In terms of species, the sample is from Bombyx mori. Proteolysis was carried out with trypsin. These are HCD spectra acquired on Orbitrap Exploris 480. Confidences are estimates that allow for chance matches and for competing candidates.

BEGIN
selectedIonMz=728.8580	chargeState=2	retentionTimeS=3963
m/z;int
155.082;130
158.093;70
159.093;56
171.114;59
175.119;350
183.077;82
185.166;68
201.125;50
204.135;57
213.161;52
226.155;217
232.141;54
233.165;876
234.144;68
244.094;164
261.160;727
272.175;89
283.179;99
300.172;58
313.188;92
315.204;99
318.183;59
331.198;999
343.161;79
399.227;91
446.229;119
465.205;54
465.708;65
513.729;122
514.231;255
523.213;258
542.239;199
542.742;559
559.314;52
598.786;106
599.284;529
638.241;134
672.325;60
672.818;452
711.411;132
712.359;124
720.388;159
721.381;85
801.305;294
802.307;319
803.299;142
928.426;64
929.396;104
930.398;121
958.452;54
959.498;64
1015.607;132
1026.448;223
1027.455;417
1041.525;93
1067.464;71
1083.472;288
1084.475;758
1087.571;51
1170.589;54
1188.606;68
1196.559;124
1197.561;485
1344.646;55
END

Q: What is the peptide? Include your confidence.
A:
#1 IFLGPKYDC[Carbamidomethyl]MGR | 0.99

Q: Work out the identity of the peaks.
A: 158.093 is y1-NH3; 175.119 is y1; 232.141 is y2; 233.165 is a2; 261.160 is b2; 283.179 is internal GPK; 318.183 is internal FLG; 465.205 is y7(2+); 513.729 is y8(2+); 523.213 is y4; 542.239 is y9(2+); 598.786 is y10(2+); 638.241 is y5; 801.305 is y6; 929.396 is y7; 930.398 is y7 13C; 1026.448 is y8; 1083.472 is y9; 1196.559 is y10

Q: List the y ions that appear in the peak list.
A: y1, y2, y4, y5, y6, y7, y8, y9 and y10.